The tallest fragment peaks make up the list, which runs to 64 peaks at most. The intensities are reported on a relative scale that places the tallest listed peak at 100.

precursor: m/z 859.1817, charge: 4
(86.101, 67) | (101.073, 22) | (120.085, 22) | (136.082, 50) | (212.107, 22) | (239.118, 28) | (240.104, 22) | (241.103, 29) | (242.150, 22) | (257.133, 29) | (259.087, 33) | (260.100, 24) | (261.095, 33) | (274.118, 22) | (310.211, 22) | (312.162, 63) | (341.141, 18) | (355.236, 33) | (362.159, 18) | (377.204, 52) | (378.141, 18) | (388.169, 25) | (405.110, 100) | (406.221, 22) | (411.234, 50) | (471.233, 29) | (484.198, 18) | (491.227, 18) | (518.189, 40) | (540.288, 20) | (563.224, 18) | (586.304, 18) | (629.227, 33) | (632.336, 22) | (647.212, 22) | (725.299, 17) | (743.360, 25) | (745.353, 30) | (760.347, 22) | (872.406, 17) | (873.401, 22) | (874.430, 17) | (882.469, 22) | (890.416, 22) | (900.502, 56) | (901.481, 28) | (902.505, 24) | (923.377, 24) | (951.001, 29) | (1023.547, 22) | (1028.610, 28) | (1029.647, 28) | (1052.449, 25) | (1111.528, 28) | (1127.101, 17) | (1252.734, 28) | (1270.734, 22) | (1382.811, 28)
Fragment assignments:
ion	m/z
y3+ +TEK	377.204
y8+	900.502
y9+ +K	1028.610
y12+ +IQL	1382.811
b3+ +ILQ	355.236
b6+ +M[Oxidation]EE	760.347
b8+ +EY	1052.449
y11-NH3+	1252.734
Proposed sequence: ILQM[Oxidation]EEEYIQQLC[Carbamidomethyl]EDIIQLKPDVVITEK
Confidence: good, 90%
Formula: C151H249N35O51S2
Explained intensity: 16%
Cleavages seen: 7 of 27
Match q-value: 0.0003
From protein: T-complex protein 1 subunit gamma (CCT3, P49368)
Location: 267-294
Taxon: Homo sapiens

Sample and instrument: Source species: Homo sapiens. Experimental condition: strain: 201B7 induced pluripotent stem cell line (passage 32); material: cell lysate tryptic digest. The protease used was trypsin. Data acquired on TripleTOF 5600.